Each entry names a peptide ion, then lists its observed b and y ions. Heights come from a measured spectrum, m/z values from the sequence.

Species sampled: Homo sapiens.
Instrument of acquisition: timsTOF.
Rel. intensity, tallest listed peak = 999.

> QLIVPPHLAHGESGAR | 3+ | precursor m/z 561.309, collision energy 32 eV
(357.1699,496) y7²⁺
(390.2096,205) y4
(449.2305,413) y9²⁺
(454.3024,177) b4
(517.7599,779) y10²⁺
(519.2521,452) y5
(566.2863,618) y11²⁺
(576.2736,299) y6
(614.8127,999) y12²⁺
(690.3751,102) b13²⁺
(713.3325,185) y7
(784.3696,150) y8
(897.4537,381) y9
(1034.5126,315) y10
(1131.5654,193) y11
(1228.6182,358) y12

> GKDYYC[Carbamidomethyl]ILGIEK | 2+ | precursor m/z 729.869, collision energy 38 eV
(276.1554,467) y2
(301.1506,720) b3
(389.2395,802) y3
(446.2609,508) y4
(464.2140,999) b4
(559.3450,426) y5
(627.2773,401) b5
(672.4291,696) y6
(787.3080,319) b6
(832.4597,532) y7
(900.3920,696) b7
(995.5230,336) y8
(1013.4761,303) b8
(1070.4976,205) b9
(1158.5863,188) y9
(1273.6133,254) y10
(1312.6241,508) b11

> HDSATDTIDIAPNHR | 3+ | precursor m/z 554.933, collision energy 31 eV
(312.1779,422) y2
(512.2100,568) b5
(523.2736,504) y4
(594.3107,953) y5
(627.2369,513) b6
(707.3947,92) y6
(728.2845,394) b7
(822.4217,999) y7
(841.3687,495) b8
(956.3956,486) b9
(1069.4796,568) b10